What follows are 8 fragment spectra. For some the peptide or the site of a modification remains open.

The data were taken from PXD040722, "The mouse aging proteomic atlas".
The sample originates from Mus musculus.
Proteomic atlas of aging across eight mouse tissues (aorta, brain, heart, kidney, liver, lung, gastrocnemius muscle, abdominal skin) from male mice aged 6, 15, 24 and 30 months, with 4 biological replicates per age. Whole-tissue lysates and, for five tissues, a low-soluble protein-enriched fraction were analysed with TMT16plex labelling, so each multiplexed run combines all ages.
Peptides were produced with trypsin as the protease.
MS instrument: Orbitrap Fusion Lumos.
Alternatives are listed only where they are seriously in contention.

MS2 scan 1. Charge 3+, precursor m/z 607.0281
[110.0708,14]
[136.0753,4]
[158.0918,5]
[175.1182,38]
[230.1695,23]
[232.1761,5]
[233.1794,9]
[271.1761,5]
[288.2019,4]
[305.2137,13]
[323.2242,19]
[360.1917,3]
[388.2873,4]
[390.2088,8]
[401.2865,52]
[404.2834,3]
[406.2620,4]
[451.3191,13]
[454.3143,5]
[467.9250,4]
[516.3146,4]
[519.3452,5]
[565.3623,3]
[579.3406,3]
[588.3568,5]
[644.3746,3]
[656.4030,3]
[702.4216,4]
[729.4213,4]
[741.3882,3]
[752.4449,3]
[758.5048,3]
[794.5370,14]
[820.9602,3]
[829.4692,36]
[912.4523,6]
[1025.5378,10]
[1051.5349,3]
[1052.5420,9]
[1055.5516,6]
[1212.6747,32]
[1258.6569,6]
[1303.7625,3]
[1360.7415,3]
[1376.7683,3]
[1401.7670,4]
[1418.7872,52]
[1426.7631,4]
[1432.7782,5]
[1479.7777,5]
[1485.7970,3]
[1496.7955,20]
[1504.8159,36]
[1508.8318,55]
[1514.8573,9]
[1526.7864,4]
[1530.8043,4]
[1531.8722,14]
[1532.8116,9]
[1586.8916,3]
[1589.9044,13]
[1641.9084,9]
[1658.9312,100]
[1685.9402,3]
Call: (tmtpro)-GK(tmtpro)LD(-h2o)GNQDLIR
P(correct): 90%
Formula: C67[13C]14H137N19[15N]4O23
Cleavages seen: 8 of 10
Neutral mass: 1818.062 Da
Fragment annotation:
[110.0708,14] (unknown)
[136.0753,4] (unknown)
[158.0918,5] (y1-NH3)
[175.1182,38] (y1)
[230.1695,23] (unknown)
[232.1761,5] (unknown)
[233.1794,9] (unknown)
[271.1761,5] (y2-NH3)
[288.2019,4] (y2)
[305.2137,13] (tag ion)
[323.2242,19] (unknown)
[360.1917,3] (unknown)
[388.2873,4] (unknown)
[390.2088,8] (unknown)
[401.2865,52] (y3)
[404.2834,3] (unknown)
[406.2620,4] (unknown)
[451.3191,13] (unknown)
[454.3143,5] (b3++)
[467.9250,4] (unknown)
[516.3146,4] (y4)
[519.3452,5] (unknown)
[565.3623,3] (unknown)
[579.3406,3] (unknown)
[588.3568,5] (b6++)
[644.3746,3] (y5)
[656.4030,3] (unknown)
[702.4216,4] (unknown)
[729.4213,4] (y10++)
[741.3882,3] (y6-NH3)
[752.4449,3] (unknown)
[758.5048,3] (unknown)
[794.5370,14] (b2)
[820.9602,3] (unknown)
[829.4692,36] (unknown)
[912.4523,6] (y8)
[1025.5378,10] (y9)
[1051.5349,3] (unknown)
[1052.5420,9] (unknown)
[1055.5516,6] (unknown)
[1212.6747,32] (unknown)
[1258.6569,6] (unknown)
[1303.7625,3] (b7)
[1360.7415,3] (unknown)
[1376.7683,3] (unknown)
[1401.7670,4] (b8-NH3)
[1418.7872,52] (b8)
[1426.7631,4] (unknown)
[1432.7782,5] (unknown)
[1479.7777,5] (unknown)
[1485.7970,3] (unknown)
[1496.7955,20] (unknown)
[1504.8159,36] (unknown)
[1508.8318,55] (unknown)
[1514.8573,9] (b9-NH3)
[1526.7864,4] (unknown)
[1530.8043,4] (unknown)
[1531.8722,14] (b9)
[1532.8116,9] (unknown)
[1586.8916,3] (unknown)
[1589.9044,13] (unknown)
[1641.9084,9] (unknown)
[1658.9312,100] (unknown)
[1685.9402,3] (unknown)

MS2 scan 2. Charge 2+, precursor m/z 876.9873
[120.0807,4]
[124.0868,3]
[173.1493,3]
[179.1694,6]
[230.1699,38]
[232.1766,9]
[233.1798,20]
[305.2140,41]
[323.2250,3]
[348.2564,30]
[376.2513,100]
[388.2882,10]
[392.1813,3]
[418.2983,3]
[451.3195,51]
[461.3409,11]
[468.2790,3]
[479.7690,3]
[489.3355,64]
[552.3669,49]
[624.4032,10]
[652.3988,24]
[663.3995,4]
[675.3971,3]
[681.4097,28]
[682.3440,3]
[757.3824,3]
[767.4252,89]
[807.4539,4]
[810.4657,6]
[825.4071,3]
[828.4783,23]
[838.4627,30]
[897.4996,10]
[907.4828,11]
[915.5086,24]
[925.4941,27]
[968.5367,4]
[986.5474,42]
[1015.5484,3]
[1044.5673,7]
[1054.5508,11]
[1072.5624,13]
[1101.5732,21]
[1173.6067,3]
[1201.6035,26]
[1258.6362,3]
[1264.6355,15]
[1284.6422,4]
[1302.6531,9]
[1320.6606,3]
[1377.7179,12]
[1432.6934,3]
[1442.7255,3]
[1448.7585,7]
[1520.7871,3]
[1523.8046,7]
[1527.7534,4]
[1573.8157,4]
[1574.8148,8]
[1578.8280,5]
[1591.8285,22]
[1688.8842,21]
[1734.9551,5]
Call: (tmtpro)-ALYDASFETK(tmtpro)
P(correct): 99%
Formula: C68[13C]14H127N13[15N]4O24
Cleavages seen: 9 of 9
Neutral mass: 1751.960 Da
Fragment annotation:
[120.0807,4] (immonium F)
[124.0868,3] (unknown)
[173.1493,3] (unknown)
[179.1694,6] (unknown)
[230.1699,38] (unknown)
[232.1766,9] (unknown)
[233.1798,20] (unknown)
[305.2140,41] (tag ion)
[323.2250,3] (unknown)
[348.2564,30] (a1)
[376.2513,100] (b1)
[388.2882,10] (unknown)
[392.1813,3] (int. LYD)
[418.2983,3] (unknown)
[451.3195,51] (y1)
[461.3409,11] (a2)
[468.2790,3] (unknown)
[479.7690,3] (unknown)
[489.3355,64] (b2)
[552.3669,49] (y2)
[624.4032,10] (a3)
[652.3988,24] (b3)
[663.3995,4] (y3-H2O)
[675.3971,3] (unknown)
[681.4097,28] (y3)
[682.3440,3] (unknown)
[757.3824,3] (unknown)
[767.4252,89] (b4)
[807.4539,4] (unknown)
[810.4657,6] (y4-H2O)
[825.4071,3] (unknown)
[828.4783,23] (y4)
[838.4627,30] (b5)
[897.4996,10] (y5-H2O)
[907.4828,11] (b6-H2O)
[915.5086,24] (y5)
[925.4941,27] (b6)
[968.5367,4] (y6-H2O)
[986.5474,42] (y6)
[1015.5484,3] (unknown)
[1044.5673,7] (a7)
[1054.5508,11] (b7-H2O)
[1072.5624,13] (b7)
[1101.5732,21] (y7)
[1173.6067,3] (a8)
[1201.6035,26] (b8)
[1258.6362,3] (unknown)
[1264.6355,15] (y8)
[1284.6422,4] (b9-H2O)
[1302.6531,9] (b9)
[1320.6606,3] (unknown)
[1377.7179,12] (y9)
[1432.6934,3] (unknown)
[1442.7255,3] (unknown)
[1448.7585,7] (unknown)
[1520.7871,3] (unknown)
[1523.8046,7] (unknown)
[1527.7534,4] (unknown)
[1573.8157,4] (unknown)
[1574.8148,8] (unknown)
[1578.8280,5] (unknown)
[1591.8285,22] (unknown)
[1688.8842,21] (unknown)
[1734.9551,5] (unknown)

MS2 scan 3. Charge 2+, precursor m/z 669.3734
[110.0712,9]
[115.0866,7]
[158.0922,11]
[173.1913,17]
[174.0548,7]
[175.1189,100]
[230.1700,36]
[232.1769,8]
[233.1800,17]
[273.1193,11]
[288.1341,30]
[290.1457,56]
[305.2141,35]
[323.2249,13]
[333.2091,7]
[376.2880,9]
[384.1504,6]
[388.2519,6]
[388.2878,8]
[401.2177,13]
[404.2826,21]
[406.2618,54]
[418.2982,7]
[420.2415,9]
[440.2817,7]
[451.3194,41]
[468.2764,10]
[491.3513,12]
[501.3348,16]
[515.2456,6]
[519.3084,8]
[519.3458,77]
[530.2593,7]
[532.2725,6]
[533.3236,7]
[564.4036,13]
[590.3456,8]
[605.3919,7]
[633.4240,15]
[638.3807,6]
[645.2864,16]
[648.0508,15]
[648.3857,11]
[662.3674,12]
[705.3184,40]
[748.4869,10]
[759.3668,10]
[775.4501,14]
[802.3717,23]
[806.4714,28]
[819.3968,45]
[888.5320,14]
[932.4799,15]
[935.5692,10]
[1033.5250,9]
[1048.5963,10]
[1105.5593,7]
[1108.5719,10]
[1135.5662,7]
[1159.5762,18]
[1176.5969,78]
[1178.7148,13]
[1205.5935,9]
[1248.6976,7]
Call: (tmtpro)-TIPW(kyn)LEDR
P(correct): 90%
Formula: C54[13C]7H97N13[15N]2O18
Cleavages seen: 5 of 7
Neutral mass: 1336.732 Da
Fragment annotation:
[110.0712,9] (unknown)
[115.0866,7] (unknown)
[158.0922,11] (y1-NH3)
[173.1913,17] (unknown)
[174.0548,7] (unknown)
[175.1189,100] (y1)
[230.1700,36] (unknown)
[232.1769,8] (unknown)
[233.1800,17] (unknown)
[273.1193,11] (y2-NH3)
[288.1341,30] (int. PW(kyn))
[290.1457,56] (y2)
[305.2141,35] (tag ion)
[323.2249,13] (unknown)
[333.2091,7] (unknown)
[376.2880,9] (unknown)
[384.1504,6] (unknown)
[388.2519,6] (unknown)
[388.2878,8] (unknown)
[401.2177,13] (int. IPW(kyn))
[404.2826,21] (unknown)
[406.2618,54] (b1)
[418.2982,7] (unknown)
[420.2415,9] (unknown)
[440.2817,7] (unknown)
[451.3194,41] (unknown)
[468.2764,10] (unknown)
[491.3513,12] (a2)
[501.3348,16] (b2-H2O)
[515.2456,6] (y4-NH3)
[519.3084,8] (unknown)
[519.3458,77] (b2)
[530.2593,7] (int. PW(kyn)LE)
[532.2725,6] (y4)
[533.3236,7] (unknown)
[564.4036,13] (unknown)
[590.3456,8] (unknown)
[605.3919,7] (unknown)
[633.4240,15] (unknown)
[638.3807,6] (unknown)
[645.2864,16] (int. PW(kyn)LED)
[648.0508,15] (unknown)
[648.3857,11] (unknown)
[662.3674,12] (unknown)
[705.3184,40] (y5-NH3)
[748.4869,10] (unknown)
[759.3668,10] (unknown)
[775.4501,14] (unknown)
[802.3717,23] (y6-NH3)
[806.4714,28] (b4)
[819.3968,45] (y6)
[888.5320,14] (unknown)
[932.4799,15] (y7)
[935.5692,10] (unknown)
[1033.5250,9] (unknown)
[1048.5963,10] (b6)
[1105.5593,7] (unknown)
[1108.5719,10] (unknown)
[1135.5662,7] (unknown)
[1159.5762,18] (unknown)
[1176.5969,78] (unknown)
[1178.7148,13] (unknown)
[1205.5935,9] (unknown)
[1248.6976,7] (unknown)

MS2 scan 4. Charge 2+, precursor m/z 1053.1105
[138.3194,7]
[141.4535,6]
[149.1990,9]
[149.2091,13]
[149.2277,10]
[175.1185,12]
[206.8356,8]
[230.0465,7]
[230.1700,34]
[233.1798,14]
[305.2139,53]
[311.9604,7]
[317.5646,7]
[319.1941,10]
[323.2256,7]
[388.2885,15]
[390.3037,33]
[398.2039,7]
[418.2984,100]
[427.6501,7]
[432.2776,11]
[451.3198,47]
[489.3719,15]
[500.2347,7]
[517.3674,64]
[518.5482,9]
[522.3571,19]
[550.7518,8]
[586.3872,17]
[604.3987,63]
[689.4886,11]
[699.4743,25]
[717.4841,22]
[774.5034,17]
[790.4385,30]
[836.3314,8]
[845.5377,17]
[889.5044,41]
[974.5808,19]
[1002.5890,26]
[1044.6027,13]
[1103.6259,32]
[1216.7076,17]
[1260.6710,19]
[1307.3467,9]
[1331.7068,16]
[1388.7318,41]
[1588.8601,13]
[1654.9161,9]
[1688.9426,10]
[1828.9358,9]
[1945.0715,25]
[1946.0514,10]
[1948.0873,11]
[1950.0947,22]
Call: (tmtpro)-LVSIGAEEIVD(-h2o)GNAK(tmtpro)
P(correct): 85%
Formula: C81[13C]14H159N19[15N]4O29
Cleavages seen: 12 of 14
Neutral mass: 2104.206 Da
Fragment annotation:
[138.3194,7] (unknown)
[141.4535,6] (unknown)
[149.1990,9] (unknown)
[149.2091,13] (unknown)
[149.2277,10] (unknown)
[175.1185,12] (unknown)
[206.8356,8] (unknown)
[230.0465,7] (unknown)
[230.1700,34] (unknown)
[233.1798,14] (unknown)
[305.2139,53] (tag ion)
[311.9604,7] (unknown)
[317.5646,7] (unknown)
[319.1941,10] (unknown)
[323.2256,7] (unknown)
[388.2885,15] (unknown)
[390.3037,33] (a1)
[398.2039,7] (unknown)
[418.2984,100] (b1)
[427.6501,7] (unknown)
[432.2776,11] (unknown)
[451.3198,47] (y1)
[489.3719,15] (a2)
[500.2347,7] (unknown)
[517.3674,64] (b2)
[518.5482,9] (unknown)
[522.3571,19] (y2)
[550.7518,8] (unknown)
[586.3872,17] (b3-H2O)
[604.3987,63] (b3)
[689.4886,11] (a4)
[699.4743,25] (b4-H2O)
[717.4841,22] (b4)
[774.5034,17] (b5)
[790.4385,30] (y5)
[836.3314,8] (unknown)
[845.5377,17] (b6)
[889.5044,41] (y6)
[974.5808,19] (b7)
[1002.5890,26] (y7)
[1044.6027,13] (precursor-NH3++)
[1103.6259,32] (b8)
[1216.7076,17] (b9)
[1260.6710,19] (y9)
[1307.3467,9] (unknown)
[1331.7068,16] (y10)
[1388.7318,41] (y11)
[1588.8601,13] (y13)
[1654.9161,9] (unknown)
[1688.9426,10] (unknown)
[1828.9358,9] (unknown)
[1945.0715,25] (unknown)
[1946.0514,10] (unknown)
[1948.0873,11] (unknown)
[1950.0947,22] (unknown)

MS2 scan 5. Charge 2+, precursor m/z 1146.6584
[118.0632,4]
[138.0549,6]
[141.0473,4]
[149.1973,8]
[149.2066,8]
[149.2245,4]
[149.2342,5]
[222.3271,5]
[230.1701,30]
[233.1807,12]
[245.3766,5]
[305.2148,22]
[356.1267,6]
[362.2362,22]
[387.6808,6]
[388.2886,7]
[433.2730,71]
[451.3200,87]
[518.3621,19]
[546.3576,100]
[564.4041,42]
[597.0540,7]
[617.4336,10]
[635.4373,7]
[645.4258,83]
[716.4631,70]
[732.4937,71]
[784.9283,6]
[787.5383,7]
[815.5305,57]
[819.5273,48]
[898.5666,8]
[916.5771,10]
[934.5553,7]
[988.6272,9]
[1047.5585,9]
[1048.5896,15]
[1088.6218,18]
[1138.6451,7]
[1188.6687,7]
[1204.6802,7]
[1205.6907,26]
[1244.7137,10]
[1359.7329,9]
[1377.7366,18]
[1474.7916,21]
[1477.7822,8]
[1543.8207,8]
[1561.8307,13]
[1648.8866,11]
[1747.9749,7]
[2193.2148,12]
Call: (tmtpro)-GAIVAVTGDGVNDSPALK(tmtpro)
P(correct): 99%
Formula: C88[13C]14H172N22[15N]4O32
Cleavages seen: 15 of 17
Neutral mass: 2291.302 Da
Fragment annotation:
[118.0632,4] (unknown)
[138.0549,6] (unknown)
[141.0473,4] (unknown)
[149.1973,8] (unknown)
[149.2066,8] (unknown)
[149.2245,4] (unknown)
[149.2342,5] (unknown)
[222.3271,5] (unknown)
[230.1701,30] (unknown)
[233.1807,12] (unknown)
[245.3766,5] (unknown)
[305.2148,22] (tag ion)
[356.1267,6] (unknown)
[362.2362,22] (b1)
[387.6808,6] (unknown)
[388.2886,7] (unknown)
[433.2730,71] (b2)
[451.3200,87] (y1)
[518.3621,19] (a3)
[546.3576,100] (b3)
[564.4041,42] (y2)
[597.0540,7] (unknown)
[617.4336,10] (y3-H2O)
[635.4373,7] (y3)
[645.4258,83] (b4)
[716.4631,70] (b5)
[732.4937,71] (y4)
[784.9283,6] (unknown)
[787.5383,7] (a6)
[815.5305,57] (b6)
[819.5273,48] (y5)
[898.5666,8] (b7-H2O)
[916.5771,10] (b7)
[934.5553,7] (y6)
[988.6272,9] (unknown)
[1047.5585,9] (unknown)
[1048.5896,15] (y7)
[1088.6218,18] (b9)
[1138.6451,7] (unknown)
[1188.6687,7] (unknown)
[1204.6802,7] (y9)
[1205.6907,26] (unknown)
[1244.7137,10] (b11)
[1359.7329,9] (unknown)
[1377.7366,18] (unknown)
[1474.7916,21] (unknown)
[1477.7822,8] (y12)
[1543.8207,8] (unknown)
[1561.8307,13] (unknown)
[1648.8866,11] (unknown)
[1747.9749,7] (unknown)
[2193.2148,12] (unknown)

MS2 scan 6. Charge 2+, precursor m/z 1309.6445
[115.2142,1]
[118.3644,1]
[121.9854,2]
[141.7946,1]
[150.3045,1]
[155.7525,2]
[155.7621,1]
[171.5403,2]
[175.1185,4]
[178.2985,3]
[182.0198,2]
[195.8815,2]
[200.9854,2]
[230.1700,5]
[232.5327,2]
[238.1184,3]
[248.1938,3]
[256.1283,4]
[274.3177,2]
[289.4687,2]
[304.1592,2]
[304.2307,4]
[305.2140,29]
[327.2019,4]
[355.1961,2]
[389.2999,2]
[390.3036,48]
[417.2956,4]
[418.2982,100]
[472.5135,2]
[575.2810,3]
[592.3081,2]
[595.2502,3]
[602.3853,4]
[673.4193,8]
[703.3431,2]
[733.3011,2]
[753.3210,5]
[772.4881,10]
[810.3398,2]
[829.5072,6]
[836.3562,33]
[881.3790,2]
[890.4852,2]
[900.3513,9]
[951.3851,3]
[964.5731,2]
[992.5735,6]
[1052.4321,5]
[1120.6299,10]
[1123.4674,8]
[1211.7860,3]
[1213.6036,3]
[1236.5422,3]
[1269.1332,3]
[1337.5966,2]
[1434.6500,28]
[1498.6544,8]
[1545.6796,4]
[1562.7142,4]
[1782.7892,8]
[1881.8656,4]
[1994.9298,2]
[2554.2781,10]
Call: (tmtpro)-IPSAVGYQPTLATDM(ox)GTM(diox)QER
P(correct): 85%
Formula: C104[13C]7H181N27[15N]2O39S2
Cleavages seen: 12 of 20
Neutral mass: 2617.274 Da
Fragment annotation:
[115.2142,1] (unknown)
[118.3644,1] (unknown)
[121.9854,2] (unknown)
[141.7946,1] (unknown)
[150.3045,1] (unknown)
[155.7525,2] (unknown)
[155.7621,1] (unknown)
[171.5403,2] (unknown)
[175.1185,4] (y1)
[178.2985,3] (unknown)
[182.0198,2] (unknown)
[195.8815,2] (unknown)
[200.9854,2] (unknown)
[230.1700,5] (unknown)
[232.5327,2] (unknown)
[238.1184,3] (int. PSA-H2O)
[248.1938,3] (unknown)
[256.1283,4] (int. PSA)
[274.3177,2] (unknown)
[289.4687,2] (unknown)
[304.1592,2] (y2)
[304.2307,4] (unknown)
[305.2140,29] (tag ion)
[327.2019,4] (unknown)
[355.1961,2] (int. PSAV)
[389.2999,2] (unknown)
[390.3036,48] (a1)
[417.2956,4] (unknown)
[418.2982,100] (b1)
[472.5135,2] (unknown)
[575.2810,3] (int. PSAVGY)
[592.3081,2] (unknown)
[595.2502,3] (y4)
[602.3853,4] (b3)
[673.4193,8] (b4)
[703.3431,2] (unknown)
[733.3011,2] (unknown)
[753.3210,5] (y6)
[772.4881,10] (b5)
[810.3398,2] (unknown)
[829.5072,6] (b6)
[836.3562,33] (y7-CH4SO)
[881.3790,2] (unknown)
[890.4852,2] (unknown)
[900.3513,9] (y7)
[951.3851,3] (y8-CH4SO)
[964.5731,2] (a7)
[992.5735,6] (b7)
[1052.4321,5] (y9-CH4SO)
[1120.6299,10] (b8)
[1123.4674,8] (y10-CH4SO)
[1211.7860,3] (unknown)
[1213.6036,3] (unknown)
[1236.5422,3] (unknown)
[1269.1332,3] (unknown)
[1337.5966,2] (y12-CH4SO)
[1434.6500,28] (y13-CH4SO)
[1498.6544,8] (y13)
[1545.6796,4] (unknown)
[1562.7142,4] (y14-CH4SO)
[1782.7892,8] (y16-CH4SO)
[1881.8656,4] (y17-CH4SO)
[1994.9298,2] (unknown)
[2554.2781,10] (unknown)

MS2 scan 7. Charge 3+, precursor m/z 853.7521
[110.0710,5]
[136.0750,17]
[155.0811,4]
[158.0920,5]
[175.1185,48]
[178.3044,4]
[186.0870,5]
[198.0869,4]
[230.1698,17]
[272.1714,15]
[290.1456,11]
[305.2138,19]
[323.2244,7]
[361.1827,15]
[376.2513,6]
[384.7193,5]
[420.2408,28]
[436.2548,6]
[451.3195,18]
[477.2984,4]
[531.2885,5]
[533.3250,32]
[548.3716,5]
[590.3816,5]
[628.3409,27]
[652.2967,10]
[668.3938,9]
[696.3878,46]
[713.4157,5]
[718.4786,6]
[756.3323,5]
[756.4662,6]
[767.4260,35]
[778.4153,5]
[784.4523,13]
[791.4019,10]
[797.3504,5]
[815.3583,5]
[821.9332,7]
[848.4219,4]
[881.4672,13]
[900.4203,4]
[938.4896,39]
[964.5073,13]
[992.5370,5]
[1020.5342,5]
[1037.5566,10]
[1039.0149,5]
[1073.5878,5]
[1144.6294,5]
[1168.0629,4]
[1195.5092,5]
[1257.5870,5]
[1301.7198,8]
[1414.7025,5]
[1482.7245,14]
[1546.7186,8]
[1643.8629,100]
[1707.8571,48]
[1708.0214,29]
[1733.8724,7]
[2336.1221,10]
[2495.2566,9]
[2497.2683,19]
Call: no reliable match
Neutral mass: 2558.234 Da

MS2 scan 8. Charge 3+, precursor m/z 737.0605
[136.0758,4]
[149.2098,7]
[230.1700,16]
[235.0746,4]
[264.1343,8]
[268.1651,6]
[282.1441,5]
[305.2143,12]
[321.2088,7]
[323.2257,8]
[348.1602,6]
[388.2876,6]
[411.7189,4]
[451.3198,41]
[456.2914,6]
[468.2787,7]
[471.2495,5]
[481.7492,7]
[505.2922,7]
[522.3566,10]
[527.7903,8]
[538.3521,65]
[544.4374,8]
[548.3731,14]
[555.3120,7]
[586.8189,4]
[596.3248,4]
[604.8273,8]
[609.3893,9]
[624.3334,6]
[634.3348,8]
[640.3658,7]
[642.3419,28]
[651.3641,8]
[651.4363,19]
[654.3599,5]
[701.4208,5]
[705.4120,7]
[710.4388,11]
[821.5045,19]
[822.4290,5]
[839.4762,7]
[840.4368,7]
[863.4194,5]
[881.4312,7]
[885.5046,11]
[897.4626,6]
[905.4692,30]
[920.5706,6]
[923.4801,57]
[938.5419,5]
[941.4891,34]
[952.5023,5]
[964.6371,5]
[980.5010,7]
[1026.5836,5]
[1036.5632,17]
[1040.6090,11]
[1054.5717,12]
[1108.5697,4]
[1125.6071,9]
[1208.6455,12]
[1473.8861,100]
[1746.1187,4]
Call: (tmtpro)-AEEW(kyn)GVQYVETSAK(tmtpro)
P(correct): 90%
Formula: C86[13C]14H155N19[15N]4O32
Cleavages seen: 11 of 13
Neutral mass: 2208.160 Da
Fragment annotation:
[136.0758,4] (immonium Y)
[149.2098,7] (unknown)
[230.1700,16] (unknown)
[235.0746,4] (unknown)
[264.1343,8] (unknown)
[268.1651,6] (unknown)
[282.1441,5] (unknown)
[305.2143,12] (tag ion)
[321.2088,7] (unknown)
[323.2257,8] (unknown)
[348.1602,6] (unknown)
[388.2876,6] (unknown)
[411.7189,4] (unknown)
[451.3198,41] (y1)
[456.2914,6] (unknown)
[468.2787,7] (unknown)
[471.2495,5] (unknown)
[481.7492,7] (unknown)
[505.2922,7] (b2)
[522.3566,10] (y2)
[527.7903,8] (unknown)
[538.3521,65] (unknown)
[544.4374,8] (unknown)
[548.3731,14] (unknown)
[555.3120,7] (unknown)
[586.8189,4] (unknown)
[596.3248,4] (unknown)
[604.8273,8] (unknown)
[609.3893,9] (y3)
[624.3334,6] (unknown)
[634.3348,8] (b3)
[640.3658,7] (unknown)
[642.3419,28] (unknown)
[651.3641,8] (unknown)
[651.4363,19] (unknown)
[654.3599,5] (unknown)
[701.4208,5] (unknown)
[705.4120,7] (unknown)
[710.4388,11] (y4)
[821.5045,19] (unknown)
[822.4290,5] (unknown)
[839.4762,7] (y5)
[840.4368,7] (unknown)
[863.4194,5] (b5-H2O)
[881.4312,7] (b5)
[885.5046,11] (unknown)
[897.4626,6] (unknown)
[905.4692,30] (unknown)
[920.5706,6] (unknown)
[923.4801,57] (unknown)
[938.5419,5] (y6)
[941.4891,34] (unknown)
[952.5023,5] (a6)
[964.6371,5] (unknown)
[980.5010,7] (b6)
[1026.5836,5] (unknown)
[1036.5632,17] (unknown)
[1040.6090,11] (unknown)
[1054.5717,12] (unknown)
[1108.5697,4] (b7)
[1125.6071,9] (unknown)
[1208.6455,12] (unknown)
[1473.8861,100] (unknown)
[1746.1187,4] (unknown)